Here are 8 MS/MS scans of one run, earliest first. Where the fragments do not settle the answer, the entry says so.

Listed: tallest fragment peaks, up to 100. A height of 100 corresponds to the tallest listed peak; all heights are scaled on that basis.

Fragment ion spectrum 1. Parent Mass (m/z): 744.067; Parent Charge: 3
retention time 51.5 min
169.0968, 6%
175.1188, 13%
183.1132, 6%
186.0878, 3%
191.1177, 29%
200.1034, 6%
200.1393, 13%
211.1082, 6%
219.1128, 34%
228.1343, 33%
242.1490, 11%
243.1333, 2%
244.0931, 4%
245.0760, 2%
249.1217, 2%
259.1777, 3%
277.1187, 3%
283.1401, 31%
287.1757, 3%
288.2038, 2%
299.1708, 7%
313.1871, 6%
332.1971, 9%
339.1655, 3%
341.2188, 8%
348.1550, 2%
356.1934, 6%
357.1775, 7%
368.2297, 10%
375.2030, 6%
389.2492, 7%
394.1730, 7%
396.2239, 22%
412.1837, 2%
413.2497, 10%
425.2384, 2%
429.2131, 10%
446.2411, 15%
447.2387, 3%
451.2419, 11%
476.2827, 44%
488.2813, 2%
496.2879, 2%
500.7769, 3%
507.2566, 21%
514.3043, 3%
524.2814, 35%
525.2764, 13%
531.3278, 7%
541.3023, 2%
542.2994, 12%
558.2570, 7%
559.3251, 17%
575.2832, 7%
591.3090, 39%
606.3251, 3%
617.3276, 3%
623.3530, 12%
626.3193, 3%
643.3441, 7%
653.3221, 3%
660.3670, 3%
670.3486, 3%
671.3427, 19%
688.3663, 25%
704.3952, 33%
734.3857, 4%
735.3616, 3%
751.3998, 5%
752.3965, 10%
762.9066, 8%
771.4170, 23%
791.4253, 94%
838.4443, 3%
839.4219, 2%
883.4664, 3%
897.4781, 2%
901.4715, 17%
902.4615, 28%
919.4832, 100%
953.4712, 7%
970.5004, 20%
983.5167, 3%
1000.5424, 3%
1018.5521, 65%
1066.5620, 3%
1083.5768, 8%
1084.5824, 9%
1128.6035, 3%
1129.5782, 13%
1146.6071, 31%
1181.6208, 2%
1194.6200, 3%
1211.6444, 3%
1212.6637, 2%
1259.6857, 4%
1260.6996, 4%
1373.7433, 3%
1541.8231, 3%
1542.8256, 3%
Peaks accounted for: y1 +R = 175.1188; y2 +I = 288.2038; y3 +T = 389.2492; y4 +S = 476.2827; y5 +D = 591.3090; y6 +L = 704.3952; y7 +S = 791.4253; y8 +Q = 919.4832; y9 +V = 1018.5521; y10 +Q = 1146.6071; y11 +L = 1259.6857; y12 +N = 1373.7433; y14 +PA = 1541.8231; y14^2+ = 771.4170; b2 +AF = 219.1128; b3 +L = 332.1971; b4 +N = 446.2411; b5 +L = 559.3251; b6 +E = 688.3663; b9 +PAN = 970.5004; b10 +L = 1083.5768; b11 +Q = 1211.6444; y8-H2O = 901.4715; y8-NH3 = 902.4615; y8-H2O^2+ = 451.2419; y9-H2O = 1000.5424; y9-H2O^2+ = 500.7769; y10-H2O = 1128.6035; y10-NH3 = 1129.5782; y14-NH3^2+ = 762.9066; y16-H2O^2+ = 883.4664; b4-NH3 = 429.2131; b5-NH3 = 542.2994; b6-H2O = 670.3486; b6-NH3 = 671.3427; b8-H2O = 838.4443; b8-NH3 = 839.4219; b9-NH3 = 953.4712; b10-NH3 = 1066.5620; b11-NH3 = 1194.6200; a2 = 191.1177; a5 = 531.3278; a6 = 660.3670; PA internal = 169.0968; AN internal = 186.0878; LN-CO internal = 200.1393; LN internal = 228.1343; LQ internal = 242.1490; LE internal = 243.1333; PAN internal = 283.1401; ANL internal = 299.1708; NLE-H2O internal = 339.1655; LNL internal = 341.2188; NLQ internal = 356.1934; NLE internal = 357.1775; FLN internal = 375.2030; PANL internal = 396.2239; EPAN internal = 412.1837; PANLQ internal = 524.2814; PANLQV internal = 623.3530; b10 iso1 = 1084.5824; y11 iso1 = 1260.6996; y14 iso1 = 1542.8256
Rank 1: AFLNLEPANLQVQSLDSTIR as its M+1 isotope, almost certain
Theoretical neutral mass: 2228.1801 Da | Backbone bonds with an ion: 17 of 19 | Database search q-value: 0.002 | Stretches of unproven order: A1-F2, P7-A8

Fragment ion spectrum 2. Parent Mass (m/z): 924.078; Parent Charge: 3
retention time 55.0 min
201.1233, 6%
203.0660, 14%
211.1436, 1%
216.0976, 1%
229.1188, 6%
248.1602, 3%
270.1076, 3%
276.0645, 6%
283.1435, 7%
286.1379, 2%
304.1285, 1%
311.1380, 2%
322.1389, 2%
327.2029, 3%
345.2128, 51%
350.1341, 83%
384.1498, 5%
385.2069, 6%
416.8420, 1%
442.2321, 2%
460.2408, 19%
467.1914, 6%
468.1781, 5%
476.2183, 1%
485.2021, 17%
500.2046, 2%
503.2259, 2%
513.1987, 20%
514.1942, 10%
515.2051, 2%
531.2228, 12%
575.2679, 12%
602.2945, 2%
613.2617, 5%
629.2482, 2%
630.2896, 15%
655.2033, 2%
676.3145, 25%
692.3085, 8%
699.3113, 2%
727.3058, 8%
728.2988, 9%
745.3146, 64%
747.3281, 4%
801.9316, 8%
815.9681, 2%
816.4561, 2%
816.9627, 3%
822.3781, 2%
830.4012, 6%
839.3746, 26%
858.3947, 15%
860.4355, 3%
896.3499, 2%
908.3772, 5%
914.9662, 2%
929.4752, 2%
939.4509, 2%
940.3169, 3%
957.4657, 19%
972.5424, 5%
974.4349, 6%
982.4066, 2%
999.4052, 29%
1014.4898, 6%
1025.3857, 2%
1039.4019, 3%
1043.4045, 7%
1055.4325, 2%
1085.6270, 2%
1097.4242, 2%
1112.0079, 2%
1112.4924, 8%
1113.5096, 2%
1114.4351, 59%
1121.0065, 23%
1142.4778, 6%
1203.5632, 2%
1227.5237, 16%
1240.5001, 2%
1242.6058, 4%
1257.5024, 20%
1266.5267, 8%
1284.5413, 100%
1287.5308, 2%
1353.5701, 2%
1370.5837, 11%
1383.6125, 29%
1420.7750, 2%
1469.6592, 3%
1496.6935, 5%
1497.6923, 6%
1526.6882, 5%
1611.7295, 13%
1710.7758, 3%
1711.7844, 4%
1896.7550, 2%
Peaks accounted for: y2 +TK = 248.1602; y3 +P = 345.2128; y4 +D = 460.2408; y5 +D = 575.2679; y6 +T = 676.3145; y7 +Y = 839.3746; y8 +C[Carbamidomethyl] = 999.4052; y8^2+ = 500.2046; y9 +D = 1114.4351; y10 +L = 1227.5237; y11 +G = 1284.5413; y12 +V = 1383.6125; y12^2+ = 692.3085; y13 +I = 1496.6935; y14 +D = 1611.7295; y15 +V = 1710.7758; y20^2+ = 1121.0065; y3-H2O = 327.2029; y4-H2O = 442.2321; y11-H2O = 1266.5267; y20-H2O^2+ = 1112.0079; y20-NH3^2+ = 1112.4924; DI-CO internal = 201.1233; DI internal = 229.1188; PGD internal = 270.1076; DC[Carbamidomethyl] internal = 276.0645; FY-CO internal = 283.1435; GLD internal = 286.1379; FY internal = 311.1380; PGDN internal = 384.1498; DIVG internal = 385.2069; PGDNF internal = 531.2228; PGDNFV internal = 630.2896; y13 iso1 = 1497.6923; y15 iso1 = 1711.7844
Rank 1: TDFYPGDNFVDIVGLDC[Carbamidomethyl]YTDDPTK as its M+3 isotope, almost certain
Theoretical neutral mass: 2766.2007 Da | Backbone bonds with an ion: 15 of 23 | Stretches of unproven order: T1-Y4, P5-F9, T23-K24

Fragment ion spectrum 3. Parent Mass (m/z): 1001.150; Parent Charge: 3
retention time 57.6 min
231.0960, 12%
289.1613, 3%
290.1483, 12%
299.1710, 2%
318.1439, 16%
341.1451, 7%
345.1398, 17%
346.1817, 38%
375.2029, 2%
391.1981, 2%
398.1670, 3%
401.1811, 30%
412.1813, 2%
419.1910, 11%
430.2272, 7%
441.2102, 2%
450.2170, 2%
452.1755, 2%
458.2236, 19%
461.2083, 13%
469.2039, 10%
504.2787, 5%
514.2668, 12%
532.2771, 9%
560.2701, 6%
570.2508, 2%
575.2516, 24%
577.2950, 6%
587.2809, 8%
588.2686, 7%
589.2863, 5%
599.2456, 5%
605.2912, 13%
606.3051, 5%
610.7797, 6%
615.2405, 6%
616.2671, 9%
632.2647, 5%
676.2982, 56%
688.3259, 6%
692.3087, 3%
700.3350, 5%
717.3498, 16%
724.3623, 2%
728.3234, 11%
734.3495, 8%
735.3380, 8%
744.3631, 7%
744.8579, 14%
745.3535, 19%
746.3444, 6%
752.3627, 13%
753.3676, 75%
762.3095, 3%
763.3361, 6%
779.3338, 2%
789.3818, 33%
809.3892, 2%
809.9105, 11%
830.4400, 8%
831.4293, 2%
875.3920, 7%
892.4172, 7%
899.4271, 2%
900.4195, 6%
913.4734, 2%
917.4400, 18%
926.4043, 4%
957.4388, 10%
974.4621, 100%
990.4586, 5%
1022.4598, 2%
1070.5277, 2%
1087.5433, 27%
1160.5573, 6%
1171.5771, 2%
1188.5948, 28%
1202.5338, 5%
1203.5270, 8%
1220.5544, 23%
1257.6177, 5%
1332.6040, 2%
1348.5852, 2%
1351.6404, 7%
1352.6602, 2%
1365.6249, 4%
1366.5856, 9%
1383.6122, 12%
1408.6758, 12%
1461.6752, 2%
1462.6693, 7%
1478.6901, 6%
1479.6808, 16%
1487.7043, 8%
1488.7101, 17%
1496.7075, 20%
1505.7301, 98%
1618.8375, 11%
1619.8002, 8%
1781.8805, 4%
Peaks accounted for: y2 +NR = 289.1613; y3 +G = 346.1817; y4 +N[Deamidated] = 461.2083; y5 +N = 575.2516; y6 +T = 676.2982; y7 +L = 789.3818; y8 +Q = 917.4400; y9 +G = 974.4621; y10 +L = 1087.5433; y11 +T = 1188.5948; y13 +GY = 1408.6758; y14 +P = 1505.7301; y14^2+ = 753.3676; y15^2+ +L = 809.9105; y16 +Y = 1781.8805; b2 +TE = 231.0960; b3 +N = 345.1398; b4 +L = 458.2236; b5 +F = 605.2912; b6 +F = 752.3627; b11 = 1220.5544; b12 +Y = 1383.6122; b13 +L = 1496.7075; y8-H2O = 899.4271; y8-NH3 = 900.4195; y8-H2O^2+ = 450.2170; y9-NH3 = 957.4388; y10-NH3 = 1070.5277; y11-NH3 = 1171.5771; y14-NH3 = 1488.7101; y14-H2O^2+ = 744.3631; y14-NH3^2+ = 744.8579; b5-H2O = 587.2809; b5-NH3 = 588.2686; b6-H2O = 734.3495; b6-NH3 = 735.3380; b11-H2O = 1202.5338; b11-NH3 = 1203.5270; b12-NH3 = 1366.5856; b13-H2O = 1478.6901; b13-NH3 = 1479.6808; a4 = 430.2272; a5 = 577.2950; a6 = 724.3623; LGQ internal = 299.1710; PGY internal = 318.1439; PEN internal = 341.1451; NLF internal = 375.2029; GPEN internal = 398.1670; PENA internal = 412.1813; PGYT internal = 419.1910; PGYTL internal = 532.2771; PENAYL internal = 688.3259; y14-NH3^2+ iso1 = 745.3535
Rank 1: TENLFFGPENAYLPGYTLGQLTNN[Deamidated]GNR, almost certain
Theoretical neutral mass: 3000.4254 Da | Backbone bonds with an ion: 19 of 26 | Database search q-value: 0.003 | Stretches of unproven order: T1-E2, G7-A11, G15-Y16, N26-R27

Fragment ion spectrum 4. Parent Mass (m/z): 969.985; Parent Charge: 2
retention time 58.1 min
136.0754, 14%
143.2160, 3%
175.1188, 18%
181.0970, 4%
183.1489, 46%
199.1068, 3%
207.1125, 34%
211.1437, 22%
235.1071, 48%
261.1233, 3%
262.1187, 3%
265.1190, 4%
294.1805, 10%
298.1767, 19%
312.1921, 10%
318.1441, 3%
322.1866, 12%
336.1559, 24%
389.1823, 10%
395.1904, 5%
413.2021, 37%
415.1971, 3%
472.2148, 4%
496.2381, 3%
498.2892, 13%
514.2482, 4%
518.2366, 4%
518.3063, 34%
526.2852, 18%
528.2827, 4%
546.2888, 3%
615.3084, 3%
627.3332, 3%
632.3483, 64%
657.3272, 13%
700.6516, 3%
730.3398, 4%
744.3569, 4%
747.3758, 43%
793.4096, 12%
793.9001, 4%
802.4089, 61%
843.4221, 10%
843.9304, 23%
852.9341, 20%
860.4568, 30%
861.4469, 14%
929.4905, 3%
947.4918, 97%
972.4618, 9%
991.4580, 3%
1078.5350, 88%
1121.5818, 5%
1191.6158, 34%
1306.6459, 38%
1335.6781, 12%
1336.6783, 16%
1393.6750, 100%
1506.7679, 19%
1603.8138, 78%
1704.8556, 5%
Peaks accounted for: y1 +R = 175.1188; y2 +F = 322.1866; y4 +PV = 518.3063; y5 +N = 632.3483; y6 +D = 747.3758; y7 +L = 860.4568; y8 +S = 947.4918; y9 +M = 1078.5350; y10 +L = 1191.6158; y11 +D = 1306.6459; y12 +S = 1393.6750; y13 +I = 1506.7679; y14 +P = 1603.8138; y14^2+ = 802.4089; y15 +T = 1704.8556; y15^2+ = 852.9341; b2 +AY = 235.1071; b3 +T = 336.1559; b5 +PI = 546.2888; y8-H2O = 929.4905; y14-H2O^2+ = 793.4096; y14-NH3^2+ = 793.9001; y15-H2O^2+ = 843.9304; b3-H2O = 318.1441; b4-H2O = 415.1971; b5-H2O = 528.2827; b6-H2O = 615.3084; b7-H2O = 730.3398; b8-H2O = 843.4221; a2 = 207.1125; TP-H2O internal = 181.0970; PI-CO internal = 183.1489; TP internal = 199.1068; PI internal = 211.1437; YT internal = 265.1190; TPI-H2O internal = 294.1805; PIS internal = 298.1767; TPI internal = 312.1921; PISD internal = 413.2021; PISDL internal = 526.2852; PISDLM internal = 657.3272; imm(Y) = 136.0754
Rank 1: AYTPISDLMSLDNPVFR, almost certain
Theoretical neutral mass: 1937.9557 Da | Backbone bonds with an ion: 14 of 16 | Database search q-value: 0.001 | Peptide ends: one end was not made by the enzyme | Stretches of unproven order: A1-Y2, P14-V15

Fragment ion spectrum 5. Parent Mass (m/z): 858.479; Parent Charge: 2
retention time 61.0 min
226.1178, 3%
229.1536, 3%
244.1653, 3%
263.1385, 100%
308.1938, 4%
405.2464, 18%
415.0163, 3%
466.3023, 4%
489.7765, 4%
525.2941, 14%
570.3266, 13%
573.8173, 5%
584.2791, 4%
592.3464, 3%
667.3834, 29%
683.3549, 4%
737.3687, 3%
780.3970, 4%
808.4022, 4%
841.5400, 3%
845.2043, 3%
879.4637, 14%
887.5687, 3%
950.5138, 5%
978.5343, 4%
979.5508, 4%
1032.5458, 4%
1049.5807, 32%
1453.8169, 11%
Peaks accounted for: y2 +PF = 263.1385; y5 +PPL = 570.3266; y6 +P = 667.3834; b6 = 683.3549; b7 +P = 780.3970; b8 +V = 879.4637; b9 +V = 978.5343; b10 +A = 1049.5807; b14 = 1453.8169; b10-NH3 = 1032.5458; PQ internal = 226.1178; PPL internal = 308.1938; PPPL internal = 405.2464; PNFPQ internal = 584.2791; PQPVVA internal = 592.3464
Rank 1: VPNFPQPVVAPPPLPF, highly likely
Theoretical neutral mass: 1714.9447 Da | Backbone bonds with an ion: 7 of 15 | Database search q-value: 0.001 | Peptide ends: one end was not made by the enzyme | Stretches of unproven order: V1-Q6, P12-L14, P15-F16

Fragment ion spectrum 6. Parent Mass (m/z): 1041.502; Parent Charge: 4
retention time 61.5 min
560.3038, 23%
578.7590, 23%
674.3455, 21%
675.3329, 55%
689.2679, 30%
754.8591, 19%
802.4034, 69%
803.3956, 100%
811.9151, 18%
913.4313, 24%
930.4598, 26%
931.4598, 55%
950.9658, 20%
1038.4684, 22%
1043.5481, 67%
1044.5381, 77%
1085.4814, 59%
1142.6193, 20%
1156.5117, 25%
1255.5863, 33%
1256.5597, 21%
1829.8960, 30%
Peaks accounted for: y5 = 560.3038; y6 +N = 674.3455; y8 +GA = 802.4034; y9 +Q = 930.4598; y10 +L = 1043.5481; y11 +V = 1142.6193; b7 = 689.2679; b11 = 1085.4814; b12 +A = 1156.5117; b13 +V = 1255.5863; y9-NH3 = 913.4313; y9 iso1 = 931.4598
Rank 1: TDAATNDPEGIAVLGTLYC[Carbamidomethyl]EATANSNLEQVLQGANGEQVK as its M+1 isotope, more likely than not; else TDAATNDPEGIAVLGTLYC[Carbamidomethyl]EATANSN[Deamidated]LEQVLQGANGEQVK, less likely
Deamidation and a 13C precursor both add about 1 Da.

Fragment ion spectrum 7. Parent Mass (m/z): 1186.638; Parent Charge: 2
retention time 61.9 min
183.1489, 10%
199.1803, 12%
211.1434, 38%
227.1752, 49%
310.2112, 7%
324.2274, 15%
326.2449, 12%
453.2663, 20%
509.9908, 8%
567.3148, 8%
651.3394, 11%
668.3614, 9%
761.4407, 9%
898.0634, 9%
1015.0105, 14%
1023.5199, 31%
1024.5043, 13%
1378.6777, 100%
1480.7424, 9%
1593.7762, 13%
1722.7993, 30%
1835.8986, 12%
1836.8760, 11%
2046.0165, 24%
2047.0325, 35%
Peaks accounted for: y7 = 761.4407; y12 = 1378.6777; y14 +NT = 1593.7762; y15 +E = 1722.7993; y16 +I = 1835.8986; y18 +PI = 2046.0165; y18^2+ = 1023.5199; b2 +LI = 227.1752; b3 +V = 326.2449; y18-NH3^2+ = 1015.0105; a2 = 199.1803; PI-CO internal = 183.1489; PI internal = 211.1434; IVP internal = 310.2112; PII internal = 324.2274; PIIEN internal = 567.3148; PIIENT internal = 668.3614; y18 iso1 = 2047.0325
Rank 1: LIVPIIENTPFEEDLTESLAK as its M+1 isotope, highly likely
Theoretical neutral mass: 2370.2570 Da | Backbone bonds with an ion: 7 of 20 | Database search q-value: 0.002 | Stretches of unproven order: P4-I5, N8-T9, P10-D14, L15-K21

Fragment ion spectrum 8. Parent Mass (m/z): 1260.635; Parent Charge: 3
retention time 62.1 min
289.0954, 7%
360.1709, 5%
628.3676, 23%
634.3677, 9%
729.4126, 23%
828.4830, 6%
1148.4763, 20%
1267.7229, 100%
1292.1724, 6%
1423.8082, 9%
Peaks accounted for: y6 = 628.3676; y7 +T = 729.4126; y8 +V = 828.4830; y13 = 1267.7229; y13^2+ = 634.3677; y15 +GV = 1423.8082; b11 = 1148.4763; C[Carbamidomethyl]AG internal = 289.0954
Rank 1: AALADEN[Deamidated]GYNQPYTLFLSGVC[Carbamidomethyl]AGVPAASLVTPADVVK, about even; else AALADENGYN[Deamidated]QPYTLFLSGVC[Carbamidomethyl]AGVPAASLVTPADVVK, less likely

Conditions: Taxonomy: Nezara viridula. Conditions of this sample: material: salivary glands; sex and stage: mature female; extract: soluble protein extract, trypsin digest. Protein digestion was performed with trypsin. The experiment used Q Exactive Plus as its mass spectrometer.